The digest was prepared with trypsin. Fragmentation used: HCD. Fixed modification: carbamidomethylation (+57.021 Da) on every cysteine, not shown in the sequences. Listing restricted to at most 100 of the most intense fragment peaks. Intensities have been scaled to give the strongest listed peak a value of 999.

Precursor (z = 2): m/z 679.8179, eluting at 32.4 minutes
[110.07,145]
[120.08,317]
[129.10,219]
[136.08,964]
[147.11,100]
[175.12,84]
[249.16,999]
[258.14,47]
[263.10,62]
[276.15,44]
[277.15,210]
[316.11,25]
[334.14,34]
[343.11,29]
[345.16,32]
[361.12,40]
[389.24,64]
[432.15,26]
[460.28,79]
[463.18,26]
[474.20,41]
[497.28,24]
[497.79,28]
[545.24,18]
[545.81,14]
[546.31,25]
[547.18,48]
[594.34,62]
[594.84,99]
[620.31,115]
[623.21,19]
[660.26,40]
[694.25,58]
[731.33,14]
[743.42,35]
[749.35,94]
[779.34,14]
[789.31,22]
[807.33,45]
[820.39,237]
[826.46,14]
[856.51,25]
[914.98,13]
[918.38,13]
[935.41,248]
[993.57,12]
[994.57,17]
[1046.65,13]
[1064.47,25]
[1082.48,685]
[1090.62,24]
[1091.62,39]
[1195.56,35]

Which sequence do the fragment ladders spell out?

The precursor has m/z 679.8179 and charge 2+, which gives a neutral mass of 1357.621 Da.

Start at 19.018 (water plus a proton) and follow the y series from the C-terminus:
y1 147.11: +128.09 = K
y2 276.15: +129.04 = E
y3 389.24: +113.09 = L/I
y4 460.28: +71.04 = A
y5 620.31: +160.03 = C(+57.02)
y6 749.35: +129.04 = E
y7 820.39: +71.04 = A
y8 935.41: +115.02 = D
y9 1082.48: +147.07 = F
y10 1195.56: +113.08 = L/I
From the last y ion up to MH+: 163.07 = Y

Result: YIFDAECALEK, 1357.622 Da (calculated). Telling L from I takes more than these masses.

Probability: 99%
Fragment assignments: {"249.16": "a2", "136.08": "Y immonium", "1082.48": "y9", "120.08": "F immonium", "935.41": "y8", "820.39": "y7", "129.10": "y1-H2O", "277.15": "b2", "620.31": "y5", "147.11": "y1", "749.35": "y6", "460.28": "y4", "389.24": "y3", "263.10": "int. FD", "258.14": "y2-H2O", "276.15": "y2", "474.20": "int. ECAL", "361.12": "int. AEC", "1195.56": "y10", "334.14": "int. FDA", "345.16": "int. CAL", "343.11": "int. AEC-H2O", "463.18": "int. FDAE", "432.15": "int. AECA", "316.11": "int. DAE", "1064.47": "y9-H2O", "731.33": "y6-H2O", "918.38": "y8-NH3"}